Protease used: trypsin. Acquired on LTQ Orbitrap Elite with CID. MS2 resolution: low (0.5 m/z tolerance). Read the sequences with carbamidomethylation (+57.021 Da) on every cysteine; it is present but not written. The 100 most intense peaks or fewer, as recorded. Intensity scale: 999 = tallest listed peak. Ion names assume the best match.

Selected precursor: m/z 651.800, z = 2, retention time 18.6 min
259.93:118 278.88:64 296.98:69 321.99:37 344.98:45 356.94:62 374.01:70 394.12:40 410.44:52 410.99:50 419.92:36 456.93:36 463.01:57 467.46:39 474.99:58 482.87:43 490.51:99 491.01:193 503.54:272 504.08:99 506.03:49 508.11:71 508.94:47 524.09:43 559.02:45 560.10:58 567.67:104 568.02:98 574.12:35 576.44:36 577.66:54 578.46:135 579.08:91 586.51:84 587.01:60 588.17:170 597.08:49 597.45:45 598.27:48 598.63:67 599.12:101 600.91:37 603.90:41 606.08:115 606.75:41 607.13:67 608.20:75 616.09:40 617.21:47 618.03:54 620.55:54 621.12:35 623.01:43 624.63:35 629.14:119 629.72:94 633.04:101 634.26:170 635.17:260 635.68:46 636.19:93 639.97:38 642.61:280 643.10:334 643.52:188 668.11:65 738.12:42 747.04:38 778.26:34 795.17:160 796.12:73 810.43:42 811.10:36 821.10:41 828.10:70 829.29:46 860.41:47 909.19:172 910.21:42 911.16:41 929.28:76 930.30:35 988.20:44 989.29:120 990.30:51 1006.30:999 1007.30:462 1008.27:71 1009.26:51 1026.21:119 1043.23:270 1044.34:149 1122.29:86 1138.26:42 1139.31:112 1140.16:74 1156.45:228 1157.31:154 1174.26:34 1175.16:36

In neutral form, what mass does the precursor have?
It is 1301.585 Da, since (m/z − 1.00728) × 2 gives that value.

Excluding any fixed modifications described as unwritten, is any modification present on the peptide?
Yes, report cyclisation to pyroglutamate on the N-terminus.

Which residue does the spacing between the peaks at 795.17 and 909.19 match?
The difference is 114.02, which corresponds to asparagine (N), residue mass 114.04.

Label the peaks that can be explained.
259.93 y2, 296.98 b3, 374.01 y3, 394.12 b4, 491.01 b5-NH3, 503.54 y8++, 508.11 b5, 567.67 y9++, 617.21 y5-H2O, 635.17 y5, 643.10 precursor-H2O++, 668.11 b6, 795.17 y6, 796.12 y6 iso1, 811.10 b7-NH3, 828.10 b7, 829.29 b7 iso1, 909.19 y7, 910.21 y7 iso1, 929.28 b8, 930.30 b8 iso1, 989.29 y8-NH3, 990.30 y8-NH3 iso1, 1006.30 y8, 1007.30 y8 iso1, 1026.21 b9-NH3, 1043.23 b9, 1044.34 b9 iso1, 1138.26 b10-H2O, 1139.31 b10-NH3, 1140.16 b10-NH3 iso1, 1156.45 b10, 1157.31 b10 iso1

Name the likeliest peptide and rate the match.
(pyro)-QGKPNCCTNIK (99%)

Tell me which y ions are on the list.
y2, y3, y5, y6, y7, y8 and y9.

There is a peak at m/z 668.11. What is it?
At m/z 668.11: b6, corresponding to the first 6 residues (QGKPNC), charge 1+.

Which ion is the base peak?
Assignment for m/z 1006.30: y8, i.e. the last 8 residues (PNCCTNIK), charge 1+.